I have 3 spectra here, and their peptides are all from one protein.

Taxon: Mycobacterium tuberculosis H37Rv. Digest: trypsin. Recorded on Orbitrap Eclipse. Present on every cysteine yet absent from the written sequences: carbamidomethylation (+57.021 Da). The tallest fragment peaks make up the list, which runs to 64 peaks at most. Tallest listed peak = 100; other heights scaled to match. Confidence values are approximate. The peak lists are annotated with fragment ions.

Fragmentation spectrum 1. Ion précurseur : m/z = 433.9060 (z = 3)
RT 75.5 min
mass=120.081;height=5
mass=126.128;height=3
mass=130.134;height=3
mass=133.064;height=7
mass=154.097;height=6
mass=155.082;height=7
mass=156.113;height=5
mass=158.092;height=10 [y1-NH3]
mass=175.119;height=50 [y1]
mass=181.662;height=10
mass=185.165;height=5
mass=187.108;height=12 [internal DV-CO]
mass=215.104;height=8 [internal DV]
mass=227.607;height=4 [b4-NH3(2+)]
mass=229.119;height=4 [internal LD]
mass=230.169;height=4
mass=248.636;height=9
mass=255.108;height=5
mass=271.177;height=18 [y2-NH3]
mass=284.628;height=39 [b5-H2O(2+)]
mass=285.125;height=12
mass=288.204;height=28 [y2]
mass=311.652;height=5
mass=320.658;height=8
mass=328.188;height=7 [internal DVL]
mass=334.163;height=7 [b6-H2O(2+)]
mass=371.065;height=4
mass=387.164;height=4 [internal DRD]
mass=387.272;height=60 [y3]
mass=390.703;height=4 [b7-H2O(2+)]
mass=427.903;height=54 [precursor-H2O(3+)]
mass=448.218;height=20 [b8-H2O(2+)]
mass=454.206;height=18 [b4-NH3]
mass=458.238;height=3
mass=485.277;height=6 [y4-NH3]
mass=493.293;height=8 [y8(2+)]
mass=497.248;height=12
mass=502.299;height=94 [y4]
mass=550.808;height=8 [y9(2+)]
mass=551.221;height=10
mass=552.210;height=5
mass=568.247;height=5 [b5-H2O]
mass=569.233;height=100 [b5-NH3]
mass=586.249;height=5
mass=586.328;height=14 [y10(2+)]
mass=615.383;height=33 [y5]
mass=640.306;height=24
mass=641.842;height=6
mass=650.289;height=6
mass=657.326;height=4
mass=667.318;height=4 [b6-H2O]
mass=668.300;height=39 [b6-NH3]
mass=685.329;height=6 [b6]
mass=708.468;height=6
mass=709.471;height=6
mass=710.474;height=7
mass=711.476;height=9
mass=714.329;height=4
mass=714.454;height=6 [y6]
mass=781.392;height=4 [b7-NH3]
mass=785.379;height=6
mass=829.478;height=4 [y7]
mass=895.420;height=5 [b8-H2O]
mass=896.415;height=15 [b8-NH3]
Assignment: QADRDVLDVLR - 0.99

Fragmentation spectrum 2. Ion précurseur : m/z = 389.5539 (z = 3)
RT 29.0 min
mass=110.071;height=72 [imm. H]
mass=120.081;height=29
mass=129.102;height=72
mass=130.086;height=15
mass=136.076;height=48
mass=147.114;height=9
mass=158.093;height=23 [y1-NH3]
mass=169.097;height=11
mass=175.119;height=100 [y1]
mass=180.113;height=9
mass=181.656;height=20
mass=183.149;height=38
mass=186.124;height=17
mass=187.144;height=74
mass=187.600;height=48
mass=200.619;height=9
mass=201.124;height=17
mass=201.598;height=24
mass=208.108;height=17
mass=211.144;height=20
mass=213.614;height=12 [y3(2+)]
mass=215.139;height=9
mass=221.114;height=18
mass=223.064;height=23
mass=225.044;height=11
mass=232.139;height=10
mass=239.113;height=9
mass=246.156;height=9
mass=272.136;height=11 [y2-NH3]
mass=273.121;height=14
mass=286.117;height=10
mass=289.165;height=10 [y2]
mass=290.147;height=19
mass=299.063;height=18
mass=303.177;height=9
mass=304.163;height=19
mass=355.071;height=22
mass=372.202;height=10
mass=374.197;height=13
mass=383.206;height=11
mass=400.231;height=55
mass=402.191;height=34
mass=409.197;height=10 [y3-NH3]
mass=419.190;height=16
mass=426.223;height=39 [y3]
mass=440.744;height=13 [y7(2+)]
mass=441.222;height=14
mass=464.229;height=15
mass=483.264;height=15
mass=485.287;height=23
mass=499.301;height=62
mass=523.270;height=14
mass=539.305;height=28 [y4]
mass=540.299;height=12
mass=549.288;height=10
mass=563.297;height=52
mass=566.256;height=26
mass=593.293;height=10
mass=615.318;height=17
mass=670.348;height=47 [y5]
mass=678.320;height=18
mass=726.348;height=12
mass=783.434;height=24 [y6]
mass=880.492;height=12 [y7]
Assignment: TGKPLMIHNR - 0.99

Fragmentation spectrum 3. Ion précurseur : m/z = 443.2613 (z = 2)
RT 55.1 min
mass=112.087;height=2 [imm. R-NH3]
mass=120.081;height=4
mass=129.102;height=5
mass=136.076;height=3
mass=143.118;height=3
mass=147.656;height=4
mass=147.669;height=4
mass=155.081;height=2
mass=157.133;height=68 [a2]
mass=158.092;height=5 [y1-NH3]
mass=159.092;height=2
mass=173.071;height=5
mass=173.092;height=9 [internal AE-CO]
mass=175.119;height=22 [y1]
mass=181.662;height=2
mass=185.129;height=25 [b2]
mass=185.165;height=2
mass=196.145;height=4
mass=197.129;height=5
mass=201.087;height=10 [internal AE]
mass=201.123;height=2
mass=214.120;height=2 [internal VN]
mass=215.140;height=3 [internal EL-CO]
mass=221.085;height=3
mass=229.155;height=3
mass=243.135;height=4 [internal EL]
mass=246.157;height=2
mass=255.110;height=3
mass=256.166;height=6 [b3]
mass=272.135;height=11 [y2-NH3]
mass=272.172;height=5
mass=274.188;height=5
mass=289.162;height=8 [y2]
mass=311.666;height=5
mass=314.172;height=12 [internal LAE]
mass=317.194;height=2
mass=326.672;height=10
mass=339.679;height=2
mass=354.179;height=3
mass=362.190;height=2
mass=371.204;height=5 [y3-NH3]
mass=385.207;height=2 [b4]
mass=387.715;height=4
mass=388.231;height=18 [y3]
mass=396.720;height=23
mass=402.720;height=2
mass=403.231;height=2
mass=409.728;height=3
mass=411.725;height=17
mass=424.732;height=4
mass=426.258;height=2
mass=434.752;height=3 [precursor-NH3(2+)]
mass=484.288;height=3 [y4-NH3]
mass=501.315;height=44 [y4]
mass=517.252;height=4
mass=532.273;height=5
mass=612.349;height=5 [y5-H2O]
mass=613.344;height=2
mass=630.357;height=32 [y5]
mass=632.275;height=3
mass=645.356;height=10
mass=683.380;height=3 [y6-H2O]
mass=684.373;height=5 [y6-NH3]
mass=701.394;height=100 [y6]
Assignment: ALAELVNR - 0.99

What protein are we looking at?
Uncharacterized metal-dependent hydrolase TatD (tatD, O08343).

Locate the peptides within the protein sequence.
TGKPLMIHNR (127-136), QADRDVLDVLR (137-147), ALAELVNR (233-240).

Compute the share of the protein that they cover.
The coverage comes to 29 of 264 residues, or 11%.